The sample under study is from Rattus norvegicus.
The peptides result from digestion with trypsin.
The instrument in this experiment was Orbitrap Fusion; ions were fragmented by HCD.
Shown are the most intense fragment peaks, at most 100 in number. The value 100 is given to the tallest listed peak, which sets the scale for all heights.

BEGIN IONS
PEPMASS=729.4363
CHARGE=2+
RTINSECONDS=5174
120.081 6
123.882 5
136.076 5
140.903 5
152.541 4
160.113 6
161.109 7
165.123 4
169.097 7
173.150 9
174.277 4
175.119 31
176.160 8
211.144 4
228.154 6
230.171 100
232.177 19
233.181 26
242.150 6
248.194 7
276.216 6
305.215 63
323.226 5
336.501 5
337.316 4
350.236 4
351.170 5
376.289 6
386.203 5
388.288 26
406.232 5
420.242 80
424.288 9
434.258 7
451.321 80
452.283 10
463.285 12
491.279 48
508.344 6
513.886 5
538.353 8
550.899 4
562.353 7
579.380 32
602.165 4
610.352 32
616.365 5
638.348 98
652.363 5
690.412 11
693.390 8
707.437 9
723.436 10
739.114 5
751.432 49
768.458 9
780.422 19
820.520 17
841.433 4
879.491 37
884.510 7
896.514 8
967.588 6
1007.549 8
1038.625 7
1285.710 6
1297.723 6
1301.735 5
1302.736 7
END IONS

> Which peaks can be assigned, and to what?
F immonium (120.081); internal LQ (242.150); cleaved tag (305.215); b1 (420.242); y1 (451.321); a2 (463.285); b2 (491.279); y2-NH3 (562.353); y2 (579.380); a3 (610.352); b3 (638.348); y3-NH3 (690.412); y3 (707.437); a4 (723.436); b4 (751.432); y4 (820.520); b5 (879.491); y5 (967.588); b6 (1007.549); y6 (1038.625)

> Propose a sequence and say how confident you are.
(tmtpro)-DAFLQQK(tmtpro)
Posterior probability: 95%